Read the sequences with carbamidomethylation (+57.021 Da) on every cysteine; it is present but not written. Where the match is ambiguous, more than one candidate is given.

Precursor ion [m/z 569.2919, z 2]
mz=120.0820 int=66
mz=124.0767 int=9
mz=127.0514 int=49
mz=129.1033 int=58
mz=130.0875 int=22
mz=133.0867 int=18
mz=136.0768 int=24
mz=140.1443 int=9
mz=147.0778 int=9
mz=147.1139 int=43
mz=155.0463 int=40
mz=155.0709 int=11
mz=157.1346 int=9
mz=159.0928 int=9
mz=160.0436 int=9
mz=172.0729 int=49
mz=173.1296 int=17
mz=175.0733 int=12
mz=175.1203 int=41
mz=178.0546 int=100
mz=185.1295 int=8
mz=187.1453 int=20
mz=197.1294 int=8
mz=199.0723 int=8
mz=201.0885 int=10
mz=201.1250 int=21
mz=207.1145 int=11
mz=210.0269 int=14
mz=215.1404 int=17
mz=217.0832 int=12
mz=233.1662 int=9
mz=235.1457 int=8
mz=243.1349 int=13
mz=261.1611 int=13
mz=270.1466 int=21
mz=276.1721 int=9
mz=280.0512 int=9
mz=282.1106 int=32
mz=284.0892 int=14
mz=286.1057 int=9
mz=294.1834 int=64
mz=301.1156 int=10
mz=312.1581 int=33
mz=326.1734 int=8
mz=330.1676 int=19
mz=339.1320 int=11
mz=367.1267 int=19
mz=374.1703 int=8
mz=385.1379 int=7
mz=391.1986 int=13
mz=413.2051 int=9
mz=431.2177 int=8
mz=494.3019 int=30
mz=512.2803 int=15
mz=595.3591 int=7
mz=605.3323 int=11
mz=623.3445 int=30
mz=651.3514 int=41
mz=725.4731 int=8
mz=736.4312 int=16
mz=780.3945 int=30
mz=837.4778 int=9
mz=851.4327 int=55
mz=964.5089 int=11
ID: GNETIESIFK
Match confidence: 99%
Molecular formula: C50H80N12O18 | Error: -1.9 ppm | Intensity explained: 40% | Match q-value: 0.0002 | Protein match: Bridge-like lipid transfer protein family member 3B (BLTP3B, A0JNW5) | Position in protein: 1039-1048 | Taxon: Homo sapiens | Measured neutral mass: 1136.569 Da | Stretches of unproven order: G1-N2, S7-I8
Annotation:
mz=120.0820 int=66 "immonium F"
mz=124.0767 int=9 "none"
mz=127.0514 int=49 "none"
mz=129.1033 int=58 "y1-H2O"
mz=130.0875 int=22 "y1-NH3"
mz=133.0867 int=18 "none"
mz=136.0768 int=24 "none"
mz=140.1443 int=9 "none"
mz=147.0778 int=9 "none"
mz=147.1139 int=43 "y1"
mz=155.0463 int=40 "b2-NH3"
mz=155.0709 int=11 "none"
mz=157.1346 int=9 "none"
mz=159.0928 int=9 "none"
mz=160.0436 int=9 "none"
mz=172.0729 int=49 "b2"
mz=173.1296 int=17 "none"
mz=175.0733 int=12 "none"
mz=175.1203 int=41 "none"
mz=178.0546 int=100 "none"
mz=185.1295 int=8 "none"
mz=187.1453 int=20 "none"
mz=197.1294 int=8 "none"
mz=199.0723 int=8 "none"
mz=201.0885 int=10 "none"
mz=201.1250 int=21 "none"
mz=207.1145 int=11 "none"
mz=210.0269 int=14 "none"
mz=215.1404 int=17 "none"
mz=217.0832 int=12 "none"
mz=233.1662 int=9 "none"
mz=235.1457 int=8 "none"
mz=243.1349 int=13 "none"
mz=261.1611 int=13 "none"
mz=270.1466 int=21 "none"
mz=276.1721 int=9 "y2-H2O"
mz=280.0512 int=9 "none"
mz=282.1106 int=32 "none"
mz=284.0892 int=14 "b3-NH3"
mz=286.1057 int=9 "none"
mz=294.1834 int=64 "y2"
mz=301.1156 int=10 "b3"
mz=312.1581 int=33 "int. IES-H2O"
mz=326.1734 int=8 "none"
mz=330.1676 int=19 "int. IES"
mz=339.1320 int=11 "none"
mz=367.1267 int=19 "none"
mz=374.1703 int=8 "none"
mz=385.1379 int=7 "b4-NH3"
mz=391.1986 int=13 "none"
mz=413.2051 int=9 "none"
mz=431.2177 int=8 "int. TIES"
mz=494.3019 int=30 "y4"
mz=512.2803 int=15 "none"
mz=595.3591 int=7 "none"
mz=605.3323 int=11 "y5-H2O"
mz=623.3445 int=30 "y5"
mz=651.3514 int=41 "none"
mz=725.4731 int=8 "none"
mz=736.4312 int=16 "y6"
mz=780.3945 int=30 "none"
mz=837.4778 int=9 "y7"
mz=851.4327 int=55 "none"
mz=964.5089 int=11 "none"

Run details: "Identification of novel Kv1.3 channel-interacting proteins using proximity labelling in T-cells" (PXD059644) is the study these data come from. The origin of the sample is Homo sapiens. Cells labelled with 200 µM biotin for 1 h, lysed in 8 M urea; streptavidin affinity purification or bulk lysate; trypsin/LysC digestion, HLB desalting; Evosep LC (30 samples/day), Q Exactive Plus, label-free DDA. Conditions of this sample: strain: Jurkat clone E6-1; material: cells; medium: RPMI-1640 with 10% FBS. Protease: trypsin. Note that fragments of known charge are reported as if singly charged.